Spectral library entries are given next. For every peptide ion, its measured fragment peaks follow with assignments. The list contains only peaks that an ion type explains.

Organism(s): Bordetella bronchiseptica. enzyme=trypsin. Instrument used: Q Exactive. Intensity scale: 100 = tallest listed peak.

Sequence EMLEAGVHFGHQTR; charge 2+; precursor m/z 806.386
101.071   15 = imm(Q)
102.055   16 = a1+
110.072   100 = imm(H)
175.119   74 = y1+
215.139   18 = internal LE-CO
233.096   39 = a2+
243.134   23 = internal LE
261.091   56 = b2+
371.195   23 = internal LEAG
598.305   37 = y5+
745.373   46 = y6+
882.428   41 = y7+
1038.506   48 = y9+
1109.557   40 = y10+
1238.594   36 = y11+
Est. probability: 0.99